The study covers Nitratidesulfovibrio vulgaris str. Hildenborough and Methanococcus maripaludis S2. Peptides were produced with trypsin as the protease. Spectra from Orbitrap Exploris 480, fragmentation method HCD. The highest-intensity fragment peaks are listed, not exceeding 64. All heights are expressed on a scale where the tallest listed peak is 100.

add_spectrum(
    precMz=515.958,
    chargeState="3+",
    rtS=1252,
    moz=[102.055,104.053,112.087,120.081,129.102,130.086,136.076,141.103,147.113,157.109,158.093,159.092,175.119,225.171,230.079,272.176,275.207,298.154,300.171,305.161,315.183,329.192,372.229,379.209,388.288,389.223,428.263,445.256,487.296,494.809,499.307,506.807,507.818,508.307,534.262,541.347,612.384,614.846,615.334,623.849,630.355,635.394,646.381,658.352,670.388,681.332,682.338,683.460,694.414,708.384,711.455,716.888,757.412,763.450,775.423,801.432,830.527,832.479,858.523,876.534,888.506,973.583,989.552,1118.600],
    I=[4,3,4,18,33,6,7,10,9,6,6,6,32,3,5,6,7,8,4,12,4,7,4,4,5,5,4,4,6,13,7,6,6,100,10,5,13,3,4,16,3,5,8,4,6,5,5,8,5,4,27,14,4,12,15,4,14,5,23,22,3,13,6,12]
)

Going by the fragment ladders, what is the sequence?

The 3+ precursor at m/z 515.958 corresponds to a neutral mass of 1544.852 Da.

Starting from water plus a proton (19.018), the y series reads from the C-terminus:
y1 147.113: +128.095 = K
y2 275.207: +128.094 = K
y3 388.288: +113.081 = L/I
y5 646.381: +258.093 = possibly E + E
y6 775.423: +129.042 = E
y7 888.506: +113.083 = L/I
y8 989.552: +101.046 = T
y9 1118.600: +129.048 = E
What remains between the final y ion and the whole peptide (MH+)? 427.26 = a gap of unknown composition

b series, reading in from the N-terminus, initial value a proton (1.007):
b2 300.171: +299.164 = a mass that would fit L/I + W
b3 428.263: +128.092 = K
b5 658.352: +230.089 = a mass that would fit E + T, or M + V

Putting the steps together: (299.164 Da)KETLE(258.093 Da)LKK. This is not a full sequence. L = Leu or Ile.

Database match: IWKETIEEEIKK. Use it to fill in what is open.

- IW: calculated 299.163, observed 299.164
- EE: calculated 258.085, observed 258.093
Whole peptide: calculated 1544.845 Da, measured 1544.852.

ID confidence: 0.99
Peak annotations:
ion	m/z
y1-H2O	129.10
y10++	623.85
y6	775.42
y11++	716.89
y9	1118.60
y1	147.11
y5	646.38
y2	275.21
a2	272.18
immonium W	159.09
y1-NH3	130.09
y8	989.55
y3	388.29
b3	428.26
b5	658.35
b2	300.17
y6-H2O++	379.21
y6-H2O	757.41
immonium E	102.06
y10-NH3++	615.33
y5-NH3++	315.18
y11-NH3++	708.38
y10-H2O++	614.85
y7	888.51
Another precursor seems to contribute: RLQTIVFR, 2+, precursor 516.82. Ions: y1 175.12, b5 612.38, b6 711.46, y6 763.45, b7 858.52, y7 876.53